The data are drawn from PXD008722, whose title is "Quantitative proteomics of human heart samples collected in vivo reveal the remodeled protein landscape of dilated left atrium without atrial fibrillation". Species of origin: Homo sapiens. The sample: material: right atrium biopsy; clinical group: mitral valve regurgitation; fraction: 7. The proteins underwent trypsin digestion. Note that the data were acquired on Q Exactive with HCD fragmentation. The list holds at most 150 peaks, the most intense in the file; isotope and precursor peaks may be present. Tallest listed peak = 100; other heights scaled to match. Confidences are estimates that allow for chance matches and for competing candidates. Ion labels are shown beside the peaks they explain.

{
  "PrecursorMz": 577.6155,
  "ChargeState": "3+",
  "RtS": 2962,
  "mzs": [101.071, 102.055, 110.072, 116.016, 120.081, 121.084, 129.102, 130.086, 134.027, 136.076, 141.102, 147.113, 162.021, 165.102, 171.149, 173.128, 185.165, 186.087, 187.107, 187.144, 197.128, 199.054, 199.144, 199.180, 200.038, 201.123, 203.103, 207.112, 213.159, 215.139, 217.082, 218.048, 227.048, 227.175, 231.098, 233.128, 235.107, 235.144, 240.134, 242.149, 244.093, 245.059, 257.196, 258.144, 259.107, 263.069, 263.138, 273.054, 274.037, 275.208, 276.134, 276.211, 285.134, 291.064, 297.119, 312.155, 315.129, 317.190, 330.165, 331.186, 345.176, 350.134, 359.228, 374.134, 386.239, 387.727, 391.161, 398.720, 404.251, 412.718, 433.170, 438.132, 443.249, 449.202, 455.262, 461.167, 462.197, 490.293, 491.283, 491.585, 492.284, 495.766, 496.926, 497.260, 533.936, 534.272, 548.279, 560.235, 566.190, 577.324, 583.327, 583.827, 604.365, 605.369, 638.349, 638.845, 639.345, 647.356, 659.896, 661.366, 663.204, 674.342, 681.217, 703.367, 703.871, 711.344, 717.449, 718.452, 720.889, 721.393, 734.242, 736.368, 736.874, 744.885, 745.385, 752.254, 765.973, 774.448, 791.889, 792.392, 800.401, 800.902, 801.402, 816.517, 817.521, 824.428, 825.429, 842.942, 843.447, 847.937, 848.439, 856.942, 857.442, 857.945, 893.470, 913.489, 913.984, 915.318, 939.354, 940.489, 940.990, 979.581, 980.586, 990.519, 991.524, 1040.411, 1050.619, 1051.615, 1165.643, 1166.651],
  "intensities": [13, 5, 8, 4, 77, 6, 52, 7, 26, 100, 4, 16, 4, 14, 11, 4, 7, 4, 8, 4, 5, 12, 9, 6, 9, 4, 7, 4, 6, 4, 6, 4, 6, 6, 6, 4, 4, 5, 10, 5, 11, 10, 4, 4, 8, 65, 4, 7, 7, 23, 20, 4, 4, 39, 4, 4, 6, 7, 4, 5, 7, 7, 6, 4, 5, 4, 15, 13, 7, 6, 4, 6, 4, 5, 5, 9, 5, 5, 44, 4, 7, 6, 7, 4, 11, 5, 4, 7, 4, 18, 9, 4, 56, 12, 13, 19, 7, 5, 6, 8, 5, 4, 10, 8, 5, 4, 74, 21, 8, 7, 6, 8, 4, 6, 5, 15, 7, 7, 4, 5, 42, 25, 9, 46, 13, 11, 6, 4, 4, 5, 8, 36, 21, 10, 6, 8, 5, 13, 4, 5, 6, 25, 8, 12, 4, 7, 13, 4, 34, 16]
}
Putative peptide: unidentified